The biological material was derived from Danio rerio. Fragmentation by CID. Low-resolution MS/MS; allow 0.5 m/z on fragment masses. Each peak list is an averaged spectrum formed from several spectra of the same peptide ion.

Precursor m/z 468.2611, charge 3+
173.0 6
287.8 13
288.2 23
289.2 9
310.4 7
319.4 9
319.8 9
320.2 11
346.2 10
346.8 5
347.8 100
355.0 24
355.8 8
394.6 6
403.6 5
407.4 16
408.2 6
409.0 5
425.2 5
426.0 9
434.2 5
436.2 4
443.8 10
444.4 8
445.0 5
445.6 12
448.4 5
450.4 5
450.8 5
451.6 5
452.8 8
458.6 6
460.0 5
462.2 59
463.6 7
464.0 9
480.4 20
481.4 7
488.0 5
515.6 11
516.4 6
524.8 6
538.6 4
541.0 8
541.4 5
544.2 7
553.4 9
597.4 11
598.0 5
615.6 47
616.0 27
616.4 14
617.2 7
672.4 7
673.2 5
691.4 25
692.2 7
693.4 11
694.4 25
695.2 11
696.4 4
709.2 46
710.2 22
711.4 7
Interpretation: TASLAPPAPPPDLR
P(correct): 99%
Modifications: none; Monoisotopic mass: 1401.7616 Da; Intensity explained: 51%; Bonds covered: 7 of 13; Stretches of unproven order: T1-A2, S3-L4, P10-D12, L13-R14
Fragment matches: y6^2 (347.8), precursor-H2O^3 (462.2), y12^2 (615.6), b8 (709.2), y6 (694.4), b8^2 or b4-H2O (355.0), y2 (288.2), b8+i (710.2), y9^2 (480.4), y5 (597.4), y10^2 (515.6), b8-H2O^2 (346.2), b7^2 (319.8), b2 (173.0)